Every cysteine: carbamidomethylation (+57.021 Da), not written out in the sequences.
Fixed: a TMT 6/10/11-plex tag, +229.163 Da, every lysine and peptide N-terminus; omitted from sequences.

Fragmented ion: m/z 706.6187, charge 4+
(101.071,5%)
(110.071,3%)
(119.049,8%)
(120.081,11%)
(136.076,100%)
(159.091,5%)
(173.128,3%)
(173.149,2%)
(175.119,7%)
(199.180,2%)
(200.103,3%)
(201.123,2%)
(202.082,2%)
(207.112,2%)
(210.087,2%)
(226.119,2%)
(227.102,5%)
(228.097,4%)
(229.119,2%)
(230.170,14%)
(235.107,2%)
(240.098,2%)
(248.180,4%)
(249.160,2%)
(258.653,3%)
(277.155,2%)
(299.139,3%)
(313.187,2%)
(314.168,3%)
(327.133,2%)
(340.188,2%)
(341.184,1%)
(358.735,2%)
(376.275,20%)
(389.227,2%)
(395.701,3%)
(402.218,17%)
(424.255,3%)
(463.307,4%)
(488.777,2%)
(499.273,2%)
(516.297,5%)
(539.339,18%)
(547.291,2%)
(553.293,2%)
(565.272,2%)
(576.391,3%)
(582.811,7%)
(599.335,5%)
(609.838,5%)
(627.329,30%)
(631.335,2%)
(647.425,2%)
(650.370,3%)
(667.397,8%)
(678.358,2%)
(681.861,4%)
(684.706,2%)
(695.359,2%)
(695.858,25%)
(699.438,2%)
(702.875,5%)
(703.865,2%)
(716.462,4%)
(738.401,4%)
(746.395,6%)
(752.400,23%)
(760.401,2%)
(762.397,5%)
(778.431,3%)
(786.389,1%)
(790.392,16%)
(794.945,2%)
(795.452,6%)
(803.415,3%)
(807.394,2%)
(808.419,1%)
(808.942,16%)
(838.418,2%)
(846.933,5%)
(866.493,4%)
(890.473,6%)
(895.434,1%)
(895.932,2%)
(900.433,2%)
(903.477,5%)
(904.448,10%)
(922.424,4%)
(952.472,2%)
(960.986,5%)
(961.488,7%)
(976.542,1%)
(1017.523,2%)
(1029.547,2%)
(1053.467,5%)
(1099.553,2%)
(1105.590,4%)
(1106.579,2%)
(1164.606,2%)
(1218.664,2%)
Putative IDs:
1. GDPQYLLDSNSWIEEMPSKR 0.99
PTMs: only the fixed ones
Mass error: +5.0 ppm
Matched intensity: 52%
Backbone bonds with an ion: 16 of 19
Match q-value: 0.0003
Precursor neutral mass: 2822.446 Da
Order not shown by the fragments: G1-D2, P17-K19
Fragment matches:
ion	m/z
y1	175.119
y4	716.462
y4 2+	358.735
y5 2+	424.255
y6	976.542
y6 2+	488.777
y7	1105.590
y7 2+	553.293
y8	1218.664
y8 2+	609.838
y9 2+	702.875
y10 2+	746.395
y11 2+	803.415
y12 2+	846.933
y13 2+	904.448
y14 2+	960.986
y15 2+	1017.523
b2	402.218
b3	499.273
b4	627.329
b5	790.392
b6	903.477
y4-NH3	699.438
y12-NH3 2+	838.418
y13-H2O 2+	895.434
y13-NH3 2+	895.932
y14-NH3 2+	952.472
a4	599.335
a5	762.397
int LD-CO	201.123
int SN	202.082
int PQ	226.119
int LD	229.119
int YL-CO	249.160
int YL	277.155
immonium Q	101.071
immonium Y	136.076
immonium W	159.091
intact tag	230.170
y14 2+ isotope	961.488

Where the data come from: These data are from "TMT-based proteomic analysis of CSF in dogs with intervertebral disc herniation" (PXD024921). The sample under study is from Canis lupus familiaris. Experimental condition: material: cerebrospinal fluid; multiplexed groups: intervertebral disc herniation and healthy control, with pooled internal standard. The peptides come from proteins digested with trypsin. Instrument | Q Exactive Plus.